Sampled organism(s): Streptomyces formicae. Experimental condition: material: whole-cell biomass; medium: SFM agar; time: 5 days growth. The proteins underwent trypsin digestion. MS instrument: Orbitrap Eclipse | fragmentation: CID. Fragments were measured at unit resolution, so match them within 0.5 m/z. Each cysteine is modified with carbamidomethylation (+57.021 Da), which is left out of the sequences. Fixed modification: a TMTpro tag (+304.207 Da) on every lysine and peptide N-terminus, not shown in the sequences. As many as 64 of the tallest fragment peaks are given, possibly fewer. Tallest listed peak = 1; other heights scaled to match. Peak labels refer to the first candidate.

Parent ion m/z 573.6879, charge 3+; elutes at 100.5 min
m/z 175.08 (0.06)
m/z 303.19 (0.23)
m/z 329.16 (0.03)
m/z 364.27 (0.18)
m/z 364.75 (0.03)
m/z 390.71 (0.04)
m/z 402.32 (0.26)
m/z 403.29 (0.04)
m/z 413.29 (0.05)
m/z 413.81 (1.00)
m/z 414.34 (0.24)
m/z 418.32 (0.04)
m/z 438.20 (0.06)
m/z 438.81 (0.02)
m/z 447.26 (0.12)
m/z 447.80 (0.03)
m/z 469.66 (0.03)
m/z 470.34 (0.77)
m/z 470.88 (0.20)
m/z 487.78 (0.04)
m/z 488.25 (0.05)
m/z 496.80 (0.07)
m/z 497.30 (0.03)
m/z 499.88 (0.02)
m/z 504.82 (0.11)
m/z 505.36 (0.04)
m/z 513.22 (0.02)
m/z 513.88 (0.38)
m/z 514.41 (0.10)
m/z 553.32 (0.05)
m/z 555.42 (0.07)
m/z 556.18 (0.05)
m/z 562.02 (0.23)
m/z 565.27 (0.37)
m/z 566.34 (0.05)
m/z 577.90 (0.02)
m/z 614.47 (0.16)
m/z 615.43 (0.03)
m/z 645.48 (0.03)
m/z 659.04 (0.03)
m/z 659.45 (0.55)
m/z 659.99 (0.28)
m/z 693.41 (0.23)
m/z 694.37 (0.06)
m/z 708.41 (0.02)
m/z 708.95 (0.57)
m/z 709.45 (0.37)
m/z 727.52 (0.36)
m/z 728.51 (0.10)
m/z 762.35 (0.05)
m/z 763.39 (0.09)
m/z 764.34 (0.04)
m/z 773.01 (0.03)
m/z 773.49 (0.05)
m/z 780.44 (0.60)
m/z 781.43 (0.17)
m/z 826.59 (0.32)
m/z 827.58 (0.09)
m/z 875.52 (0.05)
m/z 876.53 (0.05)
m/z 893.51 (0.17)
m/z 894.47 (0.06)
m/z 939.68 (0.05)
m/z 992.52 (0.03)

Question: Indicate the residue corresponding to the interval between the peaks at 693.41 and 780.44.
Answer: The spacing comes out at 87.03. That corresponds to serine (S), residue mass 87.03.

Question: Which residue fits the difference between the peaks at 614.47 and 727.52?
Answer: The gap is 113.05, which matches leucine or isoleucine (L/I), residue mass 113.08.

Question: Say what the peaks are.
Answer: y_1 +R 175.08 | y_2 +Q 303.19 | y_3 +V 402.32 | y_4 +Y 565.27 | y_5 +Q 693.41 | y_6 +S 780.44 | y_6^2 390.71 | y_7 +L 893.51 | y_7^2 447.26 | y_8 +V 992.52 | y_8^2 496.80 | y_9^2 +L 553.32 | b_1 +L 418.32 | b_3 +PV 614.47 | b_4 +L 727.52 | b_4^2 364.27 | b_5 +V 826.59 | b_5^2 413.81 | b_6 +L 939.68 | b_6^2 470.34 | b_7^2 +S 513.88 | b_8^2 +Q 577.90 | b_9^2 +Y 659.45 | b_10^2 +V 708.95 | b_11^2 +Q 773.01 | y_6-NH3 763.39 | y_7-H2O 875.52 | b_7-H2O^2 504.82 | y_3 iso1 403.29 | y_4 iso1 566.34 | b_3 iso1 615.43 | y_5 iso1 694.37 | b_4 iso1 728.51 | y_6-NH3 iso1 764.34 | y_6 iso1 781.43 | b_5 iso1 827.58 | y_7 iso1 894.47

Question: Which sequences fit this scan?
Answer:
- LPVLVLSQYVQR 0.99

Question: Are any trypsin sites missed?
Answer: It has none.

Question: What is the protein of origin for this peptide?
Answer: Putative two-component system response regulator (KY5_2981c, A0A291Q8G9), residues 68 to 79.